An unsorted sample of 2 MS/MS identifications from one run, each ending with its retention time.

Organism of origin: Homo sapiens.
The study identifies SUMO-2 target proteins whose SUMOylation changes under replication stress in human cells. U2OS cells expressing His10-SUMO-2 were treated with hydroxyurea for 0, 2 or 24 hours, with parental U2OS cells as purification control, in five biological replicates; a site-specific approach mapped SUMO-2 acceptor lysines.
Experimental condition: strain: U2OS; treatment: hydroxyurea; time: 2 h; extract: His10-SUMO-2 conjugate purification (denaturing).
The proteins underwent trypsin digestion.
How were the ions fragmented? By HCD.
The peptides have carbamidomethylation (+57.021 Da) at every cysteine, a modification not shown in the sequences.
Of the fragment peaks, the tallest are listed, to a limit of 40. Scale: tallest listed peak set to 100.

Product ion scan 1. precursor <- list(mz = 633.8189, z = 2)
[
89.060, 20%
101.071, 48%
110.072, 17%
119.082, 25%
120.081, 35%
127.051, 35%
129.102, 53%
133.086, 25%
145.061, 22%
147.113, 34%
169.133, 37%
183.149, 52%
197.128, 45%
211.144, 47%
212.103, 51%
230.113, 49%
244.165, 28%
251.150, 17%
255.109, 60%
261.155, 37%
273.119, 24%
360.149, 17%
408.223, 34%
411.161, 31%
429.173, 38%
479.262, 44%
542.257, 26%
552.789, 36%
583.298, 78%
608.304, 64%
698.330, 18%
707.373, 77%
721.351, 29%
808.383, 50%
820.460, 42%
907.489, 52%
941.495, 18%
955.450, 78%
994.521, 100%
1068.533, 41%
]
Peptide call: (+43.01)-TQSSLVEAFNK, 99%
Assignments:
[
89.060, 20% "?"
101.071, 48% "immonium Q"
110.072, 17% "?"
119.082, 25% "?"
120.081, 35% "immonium F"
127.051, 35% "?"
129.102, 53% "y_1-H2O"
133.086, 25% "?"
145.061, 22% "b_1"
147.113, 34% "y_1"
169.133, 37% "?"
183.149, 52% "?"
197.128, 45% "?"
211.144, 47% "?"
212.103, 51% "?"
230.113, 49% "?"
244.165, 28% "?"
251.150, 17% "?"
255.109, 60% "b_2-H2O"
261.155, 37% "y_2"
273.119, 24% "b_2"
360.149, 17% "b_3"
408.223, 34% "y_3"
411.161, 31% "?"
429.173, 38% "b_4-H2O"
479.262, 44% "y_4"
542.257, 26% "b_5-H2O"
552.789, 36% "y_10-H2O++"
583.298, 78% "?"
608.304, 64% "y_5"
698.330, 18% "?"
707.373, 77% "y_6"
721.351, 29% "?"
808.383, 50% "?"
820.460, 42% "y_7"
907.489, 52% "y_8"
941.495, 18% "?"
955.450, 78% "?"
994.521, 100% "y_9"
1068.533, 41% "?"
]
Elution time: 73.7 minutes

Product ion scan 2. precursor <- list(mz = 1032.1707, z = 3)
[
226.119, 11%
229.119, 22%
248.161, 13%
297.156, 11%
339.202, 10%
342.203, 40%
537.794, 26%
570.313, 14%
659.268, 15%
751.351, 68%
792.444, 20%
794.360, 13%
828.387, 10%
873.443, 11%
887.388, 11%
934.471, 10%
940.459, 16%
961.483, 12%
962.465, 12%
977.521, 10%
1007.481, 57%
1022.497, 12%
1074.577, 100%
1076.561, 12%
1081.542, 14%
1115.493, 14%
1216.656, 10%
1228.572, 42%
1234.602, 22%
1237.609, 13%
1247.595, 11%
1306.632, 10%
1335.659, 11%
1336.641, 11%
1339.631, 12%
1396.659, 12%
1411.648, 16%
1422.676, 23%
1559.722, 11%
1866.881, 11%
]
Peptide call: DLILDPCCQLPAYLSTCPGQSSSLAVTK, 99%
Assignments:
[
226.119, 11% "?"
229.119, 22% "b_2"
248.161, 13% "y_2"
297.156, 11% "?"
339.202, 10% "int. QLP"
342.203, 40% "b_3"
537.794, 26% "y_11++"
570.313, 14% "b_5"
659.268, 15% "int. PCCQL"
751.351, 68% "?"
792.444, 20% "y_8"
794.360, 13% "?"
828.387, 10% "?"
873.443, 11% "?"
887.388, 11% "?"
934.471, 10% "?"
940.459, 16% "?"
961.483, 12% "?"
962.465, 12% "?"
977.521, 10% "y_10"
1007.481, 57% "?"
1022.497, 12% "?"
1074.577, 100% "y_11"
1076.561, 12% "?"
1081.542, 14% "?"
1115.493, 14% "b_9"
1216.656, 10% "?"
1228.572, 42% "b_10"
1234.602, 22% "y_12"
1237.609, 13% "?"
1247.595, 11% "?"
1306.632, 10% "?"
1335.659, 11% "y_13"
1336.641, 11% "?"
1339.631, 12% "?"
1396.659, 12% "b_12"
1411.648, 16% "?"
1422.676, 23% "y_14"
1559.722, 11% "b_13"
1866.881, 11% "?"
]
Elution time: 108.7 minutes